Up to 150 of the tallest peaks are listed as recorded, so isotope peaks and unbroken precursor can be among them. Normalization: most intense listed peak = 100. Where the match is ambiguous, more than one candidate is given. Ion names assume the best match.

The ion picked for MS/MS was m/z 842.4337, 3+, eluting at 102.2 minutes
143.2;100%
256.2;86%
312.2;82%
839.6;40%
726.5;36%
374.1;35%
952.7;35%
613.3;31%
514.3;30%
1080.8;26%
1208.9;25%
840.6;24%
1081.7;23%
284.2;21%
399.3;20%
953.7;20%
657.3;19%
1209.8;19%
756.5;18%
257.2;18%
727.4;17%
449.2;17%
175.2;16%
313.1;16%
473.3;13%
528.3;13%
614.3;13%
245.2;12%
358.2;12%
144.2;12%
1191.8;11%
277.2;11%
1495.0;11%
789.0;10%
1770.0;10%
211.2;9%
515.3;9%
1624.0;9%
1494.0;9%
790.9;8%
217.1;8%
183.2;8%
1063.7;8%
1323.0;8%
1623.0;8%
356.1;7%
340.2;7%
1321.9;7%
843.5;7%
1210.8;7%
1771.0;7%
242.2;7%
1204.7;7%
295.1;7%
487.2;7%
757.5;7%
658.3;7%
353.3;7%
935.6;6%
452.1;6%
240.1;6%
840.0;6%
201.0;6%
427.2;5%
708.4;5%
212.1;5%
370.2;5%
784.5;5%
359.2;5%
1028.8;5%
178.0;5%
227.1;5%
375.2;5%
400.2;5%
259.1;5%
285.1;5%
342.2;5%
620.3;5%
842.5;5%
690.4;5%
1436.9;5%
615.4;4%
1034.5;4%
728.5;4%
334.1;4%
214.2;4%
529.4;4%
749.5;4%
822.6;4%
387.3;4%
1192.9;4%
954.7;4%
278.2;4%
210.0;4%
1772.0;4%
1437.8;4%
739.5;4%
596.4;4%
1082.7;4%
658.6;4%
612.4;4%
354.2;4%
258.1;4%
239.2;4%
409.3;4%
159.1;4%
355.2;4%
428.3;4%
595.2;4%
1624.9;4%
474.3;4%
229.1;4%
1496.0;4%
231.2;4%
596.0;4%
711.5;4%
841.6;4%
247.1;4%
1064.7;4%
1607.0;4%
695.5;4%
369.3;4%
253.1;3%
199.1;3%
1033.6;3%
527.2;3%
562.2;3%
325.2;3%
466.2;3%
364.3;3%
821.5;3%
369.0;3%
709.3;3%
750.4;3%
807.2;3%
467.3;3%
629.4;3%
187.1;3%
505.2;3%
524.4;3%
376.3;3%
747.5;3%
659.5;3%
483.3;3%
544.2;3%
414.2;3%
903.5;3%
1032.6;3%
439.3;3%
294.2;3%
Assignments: y1 +R (175.2), y2 +H (312.2), y3 +D (427.2), y4 +S (514.3), y5 +V (613.3), y6 +L (726.5), y7 +L (839.6), y8 +L (952.7), y9 +Q (1080.8), y10 +Q (1208.9), y11 +I (1321.9), y12 +D (1436.9), y13 +G (1494.0), y13++ (747.5), y15 +FE (1770.0), b2 +[Carbamidomethyl]-IL (284.2), b3 +D (399.3), b4 +E (528.3), b5 +E (657.3), b6 +V (756.5), b7 +F (903.5), b8 +E (1032.6), b10 +GD (1204.7), y6-H2O (708.4), y7-H2O (821.5), y10-NH3 (1191.8), a1 (143.2), a2 (256.2), b3 isotope (400.2), y4 isotope (515.3), b4 isotope (529.4), y5 isotope (614.3), b5 isotope (658.3), y6-H2O isotope (709.3), y6 isotope (727.4), b6 isotope (757.5), y8 isotope (953.7), y9 isotope (1081.7), y10-NH3 isotope (1192.9), y10 isotope (1209.8), y12 isotope (1437.8), y15 isotope (1771.0)
Call: [Carbamidomethyl]-ILDEEVFEGDIQQLLLVSDHR, medium, 65%

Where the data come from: Proteins were digested with trypsin. Fragmented by HCD. The fragment scans are low resolution (about ±0.5 m/z).